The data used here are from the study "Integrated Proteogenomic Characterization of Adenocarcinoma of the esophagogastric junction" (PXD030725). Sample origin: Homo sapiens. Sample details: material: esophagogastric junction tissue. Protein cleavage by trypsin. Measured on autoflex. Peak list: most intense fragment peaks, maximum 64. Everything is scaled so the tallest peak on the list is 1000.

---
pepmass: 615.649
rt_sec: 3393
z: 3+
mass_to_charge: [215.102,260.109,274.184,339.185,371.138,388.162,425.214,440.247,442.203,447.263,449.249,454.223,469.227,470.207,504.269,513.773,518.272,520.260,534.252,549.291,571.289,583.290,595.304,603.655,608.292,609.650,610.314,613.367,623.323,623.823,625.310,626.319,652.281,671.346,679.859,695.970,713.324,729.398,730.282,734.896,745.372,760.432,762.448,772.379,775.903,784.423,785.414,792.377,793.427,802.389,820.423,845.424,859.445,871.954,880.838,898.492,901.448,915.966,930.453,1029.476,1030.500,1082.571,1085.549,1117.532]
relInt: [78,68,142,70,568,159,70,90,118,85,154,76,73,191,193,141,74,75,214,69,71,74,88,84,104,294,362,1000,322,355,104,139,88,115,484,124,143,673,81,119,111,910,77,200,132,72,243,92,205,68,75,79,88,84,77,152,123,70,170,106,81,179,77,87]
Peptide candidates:
1. QMQVLYGQHFPIEVR 99%
Share of listed intensity explained: 63% | Bonds covered: 9 of 14 | Protein match: Signal transducer and activator of transcription 5A (STAT5A, P42229) | Protein positions: 17-31 | Order not shown by the fragments: Q1-M2, G7-Q8, P11-E13, V14-R15
Peak labels:
| m/z | ion |
|---|---|
| 274.184 | y(2) |
| 613.367 | y(5) |
| 760.432 | y(6) |
| 449.249 | y(7)(2+) |
| 1082.571 | y(9) |
| 623.323 | y(10)(2+) |
| 679.859 | y(11)(2+) |
| 729.398 | y(12)(2+) |
| 793.427 | y(13)(2+) |
| 260.109 | b(2) |
| 388.162 | b(3) |
| 440.247 | y(7)-H2O(2+) |
| 504.269 | y(8)-H2O(2+) |
| 671.346 | y(11)-NH3(2+) |
| 784.423 | y(13)-H2O(2+) |
| 371.138 | b(3)-NH3 |
| 469.227 | b(4)-H2O |
| 470.207 | b(4)-NH3 |
| 583.290 | b(5)-NH3 |
| 745.372 | b(6)-H2O |
| 802.389 | b(7)-H2O |
| 930.453 | b(8)-H2O |
| 534.252 | b(9)-H2O(2+) |
| 608.292 | b(10)-NH3(2+) |
| 609.650 | parent-H2O(3+) |
| 623.823 | y(10)(2+) isotope |